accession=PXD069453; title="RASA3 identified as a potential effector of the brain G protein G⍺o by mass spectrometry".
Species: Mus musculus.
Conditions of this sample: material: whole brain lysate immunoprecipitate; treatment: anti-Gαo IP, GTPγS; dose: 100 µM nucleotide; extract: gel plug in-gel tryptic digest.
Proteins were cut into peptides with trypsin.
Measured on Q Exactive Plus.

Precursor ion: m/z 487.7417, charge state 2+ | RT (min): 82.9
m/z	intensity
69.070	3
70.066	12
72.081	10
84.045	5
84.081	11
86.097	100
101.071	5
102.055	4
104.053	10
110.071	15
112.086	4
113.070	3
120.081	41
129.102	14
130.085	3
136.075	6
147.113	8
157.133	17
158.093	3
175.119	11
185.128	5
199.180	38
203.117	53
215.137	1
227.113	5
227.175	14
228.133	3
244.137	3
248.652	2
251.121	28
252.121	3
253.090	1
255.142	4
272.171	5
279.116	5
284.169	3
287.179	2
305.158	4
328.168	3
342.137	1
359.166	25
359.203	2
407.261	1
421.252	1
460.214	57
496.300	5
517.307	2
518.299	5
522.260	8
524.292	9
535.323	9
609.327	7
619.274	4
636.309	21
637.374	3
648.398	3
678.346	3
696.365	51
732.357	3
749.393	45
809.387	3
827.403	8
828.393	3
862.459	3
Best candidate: FMSSTVFR 99%
Mods: none; Monoisotopic mass: 973.4691 Da; Share of listed intensity explained: 25%; Bonds covered: 5 of 7; Source protein: Phosphatidylinositol 4-phosphate 5-kinase type-1 gamma (Pip5k1c, O70161); Organism: Mus musculus; Precursor neutral mass: 973.469 Da; Residues whose order the peaks leave open: S4-T5, V6-F7
Fragment annotation:
mz,ion
72.081,imm. V
104.053,imm. M
112.086,imm. R-NH3
120.081,imm. F
158.093,y1-NH3+
175.119,y1+
251.121,a2+
279.116,b2+
305.158,y2-NH3+
421.252,y3+
609.327,y5+
678.346,y6-H2O+
696.365,y6+
809.387,y7-H2O+
827.403,y7+